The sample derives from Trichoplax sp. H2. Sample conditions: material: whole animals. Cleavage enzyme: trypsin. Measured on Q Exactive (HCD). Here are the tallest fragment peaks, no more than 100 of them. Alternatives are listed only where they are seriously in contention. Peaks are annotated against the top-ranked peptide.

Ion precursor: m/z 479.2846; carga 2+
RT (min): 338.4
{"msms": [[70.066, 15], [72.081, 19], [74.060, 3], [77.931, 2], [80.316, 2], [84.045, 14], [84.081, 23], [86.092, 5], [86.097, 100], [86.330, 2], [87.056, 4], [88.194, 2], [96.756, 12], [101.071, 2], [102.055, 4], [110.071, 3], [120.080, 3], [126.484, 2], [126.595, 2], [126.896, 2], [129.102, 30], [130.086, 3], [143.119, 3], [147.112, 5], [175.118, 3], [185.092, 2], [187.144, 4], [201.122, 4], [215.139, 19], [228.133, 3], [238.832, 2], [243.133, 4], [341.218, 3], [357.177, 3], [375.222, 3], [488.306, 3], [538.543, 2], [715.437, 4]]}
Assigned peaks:
m/z 84.045: E-H2O immonium
m/z 84.081: K-NH3 immonium
m/z 86.097: L/I immonium
m/z 87.056: N immonium
m/z 102.055: E immonium
m/z 129.102: y1-H2O
m/z 130.086: y1-NH3
m/z 147.112: y1
m/z 215.139: a2
m/z 228.133: NL internal
m/z 243.133: b2
m/z 341.218: NLL internal
m/z 357.177: b3
m/z 375.222: y3
m/z 488.306: y4
m/z 715.437: y6
Proposed sequence: LENLLLDK (confidence 98%)
Elemental formula: C43H76N10O14; Monoisotopic mass: 956.5542 Da; Error: +0.4 ppm; Explained intensity: 70%; From protein: non-specific serine/threonine protein kinase (TRIADDRAFT_51134, B3SCA2); Position in protein: 283-290; Stretches of unproven order: L1-E2, L6-D7